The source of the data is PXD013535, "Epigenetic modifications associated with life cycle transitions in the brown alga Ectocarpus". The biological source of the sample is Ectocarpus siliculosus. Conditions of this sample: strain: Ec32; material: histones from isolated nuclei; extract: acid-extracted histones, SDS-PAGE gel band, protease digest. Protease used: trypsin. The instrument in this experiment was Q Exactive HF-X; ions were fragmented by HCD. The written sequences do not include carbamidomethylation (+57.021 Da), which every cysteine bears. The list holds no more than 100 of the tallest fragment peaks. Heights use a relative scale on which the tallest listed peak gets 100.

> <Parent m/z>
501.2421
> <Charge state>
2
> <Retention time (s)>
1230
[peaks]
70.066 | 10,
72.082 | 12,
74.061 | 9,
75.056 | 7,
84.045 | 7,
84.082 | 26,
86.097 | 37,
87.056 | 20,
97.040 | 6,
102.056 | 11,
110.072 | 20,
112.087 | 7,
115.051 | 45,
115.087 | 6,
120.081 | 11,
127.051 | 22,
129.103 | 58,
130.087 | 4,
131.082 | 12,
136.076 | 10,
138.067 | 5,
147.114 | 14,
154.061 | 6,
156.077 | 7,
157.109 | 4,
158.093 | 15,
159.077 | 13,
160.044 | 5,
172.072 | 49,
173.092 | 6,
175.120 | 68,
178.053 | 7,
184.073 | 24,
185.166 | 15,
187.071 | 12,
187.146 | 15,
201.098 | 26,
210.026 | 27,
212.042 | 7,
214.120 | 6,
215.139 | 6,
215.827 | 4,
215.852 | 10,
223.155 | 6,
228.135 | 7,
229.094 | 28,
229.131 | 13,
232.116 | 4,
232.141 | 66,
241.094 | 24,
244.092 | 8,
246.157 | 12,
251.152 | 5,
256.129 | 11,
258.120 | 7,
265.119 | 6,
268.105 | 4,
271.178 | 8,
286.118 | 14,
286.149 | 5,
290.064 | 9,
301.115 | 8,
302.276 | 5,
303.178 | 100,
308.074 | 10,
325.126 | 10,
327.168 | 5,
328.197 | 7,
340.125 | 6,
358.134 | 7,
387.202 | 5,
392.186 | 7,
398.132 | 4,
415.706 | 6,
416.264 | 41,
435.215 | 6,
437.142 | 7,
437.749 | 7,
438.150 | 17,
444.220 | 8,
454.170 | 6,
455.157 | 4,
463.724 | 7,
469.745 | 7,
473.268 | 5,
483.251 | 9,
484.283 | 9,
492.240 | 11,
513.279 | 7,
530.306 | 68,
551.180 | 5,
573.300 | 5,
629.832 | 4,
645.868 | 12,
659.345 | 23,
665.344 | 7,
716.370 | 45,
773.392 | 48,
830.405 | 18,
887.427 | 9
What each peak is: 175.120 (y(1) +R) | 232.141 (y(2) +G) | 303.178 (y(3) +A) | 416.264 (y(4) +L) | 530.306 (y(5) +N) | 659.345 (y(6) +E) | 716.370 (y(7) +G) | 773.392 (y(8) +G) | 387.202 (y(8)^2) | 830.405 (y(9) +G) | 415.706 (y(9)^2) | 887.427 (y(10) +G) | 444.220 (y(10)^2) | 115.051 (b(2) +GG) | 172.072 (b(3) +G) | 229.094 (b(4) +G) | 286.118 (b(5) +G) | 157.109 (y(1)-H2O) | 158.093 (y(1)-NH3) | 286.149 (y(3)-NH3) | 513.279 (y(5)-NH3) | 435.215 (y(10)-H2O^2) | 463.724 (y(11)-H2O^2) | 97.040 (b(2)-H2O) | 154.061 (b(3)-H2O) | 268.105 (b(5)-H2O) | 325.126 (b(6)-H2O) | 454.170 (b(7)-H2O) | 87.056 (a(2)) | 201.098 (a(4)) | 258.120 (a(5)) | 492.240 (prec-H2O^2) | 159.077 (int. GE-CO) | 187.071 (int. GE) | 228.135 (int. NL) | 244.092 (int. EN) | 301.115 (int. GEN) | 358.134 (int. GGEN) | 84.045 (immonium E-H2O) | 86.097 (immonium L/I) | 102.056 (immonium E) | 112.087 (immonium R-NH3)
Plausible peptides:
1. GGGGGGENLAGR - secure
Modified residues: none
Calculated monoisotopic mass: 1000.4686 Da
Precursor mass error: +1.0 ppm
Explained intensity: 60%
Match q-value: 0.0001
Source protein: RRM domain-containing protein (Esi_0174_0047, D8LGN3)
Species: Ectocarpus siliculosus
Order not fixed by the main ion series: none